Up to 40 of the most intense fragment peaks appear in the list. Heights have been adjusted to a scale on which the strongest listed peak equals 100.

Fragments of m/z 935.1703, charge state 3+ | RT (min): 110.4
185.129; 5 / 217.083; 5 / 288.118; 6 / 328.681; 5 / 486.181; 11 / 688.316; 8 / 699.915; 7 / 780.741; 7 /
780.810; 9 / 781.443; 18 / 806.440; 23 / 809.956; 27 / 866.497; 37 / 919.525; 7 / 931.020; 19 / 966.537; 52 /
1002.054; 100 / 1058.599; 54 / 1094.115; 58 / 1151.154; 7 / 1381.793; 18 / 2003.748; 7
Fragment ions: 699.915 y13²⁺ | 781.443 y14²⁺ +Y | 809.956 y15²⁺ +G | 866.497 y16²⁺ +I | 931.020 y17²⁺ +E | 966.537 y18²⁺ +A | 1002.054 y19²⁺ +A | 1058.599 y20²⁺ +I | 1094.115 y21²⁺ +A | 217.083 b2 +SE | 688.316 b7 | 1381.793 y13-NH3 | 486.181 b5-H2O | 185.129 int AL | 288.118 int TDA
Suggested sequence: SETDALAIAAEIGYPVVVRPSYVLGGR
Estimated confidence: 90%
Other possibilities: n/a
Chemical formula: C126H203N33O39 | Calculated mass: 2802.4916 Da | Matched intensity: 87% | Bonds covered: 10 of 26 | Protein: Carbamoyl-phosphate synthase large chain (KK1_014037, A0A151SV23) | Residues: 698-724

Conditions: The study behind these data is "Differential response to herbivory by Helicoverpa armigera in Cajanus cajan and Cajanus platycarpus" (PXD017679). The sample analysed here came from Cajanus cajan. Conditions of this sample: material: leaf. Protein digestion was performed with trypsin. Data were collected on Q Exactive HF.